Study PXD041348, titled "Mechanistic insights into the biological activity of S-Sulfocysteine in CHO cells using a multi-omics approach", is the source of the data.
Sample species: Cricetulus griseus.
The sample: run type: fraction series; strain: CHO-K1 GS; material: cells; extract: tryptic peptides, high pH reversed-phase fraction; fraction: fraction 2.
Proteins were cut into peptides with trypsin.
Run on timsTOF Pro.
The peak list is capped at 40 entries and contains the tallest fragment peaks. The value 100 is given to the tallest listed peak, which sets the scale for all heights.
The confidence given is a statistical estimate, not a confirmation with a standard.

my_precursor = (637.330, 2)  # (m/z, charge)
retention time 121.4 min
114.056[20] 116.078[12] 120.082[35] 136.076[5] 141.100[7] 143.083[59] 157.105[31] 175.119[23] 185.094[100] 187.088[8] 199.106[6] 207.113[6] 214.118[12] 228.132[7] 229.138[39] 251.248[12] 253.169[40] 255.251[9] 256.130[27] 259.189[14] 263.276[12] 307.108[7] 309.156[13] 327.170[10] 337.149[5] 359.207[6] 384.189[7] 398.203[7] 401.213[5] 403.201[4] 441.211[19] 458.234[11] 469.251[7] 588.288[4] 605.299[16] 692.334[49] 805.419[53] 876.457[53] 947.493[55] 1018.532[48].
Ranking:
1. [Acetyl]-AAAAAALSFGPER | 0.99
Mods: acetylation on the N-terminus
Formula: C56H88N16O18
Share of listed intensity explained: 73%
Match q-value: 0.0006
Protein: Nischarin (Nisch, A0A9J7EWY4)
Position in protein: 2-14
Organism: Cricetulus griseus
Order taken from the database: P11-E12
Fragment matches:
175.119 → y(1) +R
401.213 → y(3) +PE
458.234 → y(4) +G
605.299 → y(5) +F
692.334 → y(6) +S
805.419 → y(7) +L
876.457 → y(8) +A
947.493 → y(9) +A
1018.532 → y(10) +A
114.056 → b(1) +[Acetyl]-A
185.094 → b(2) +A
256.130 → b(3) +A
327.170 → b(4) +A
398.203 → b(5) +A
384.189 → y(3)-NH3
441.211 → y(4)-NH3
309.156 → b(4)-H2O
228.132 → a(3)
143.083 → int AA
214.118 → int AAA
120.082 → imm(F)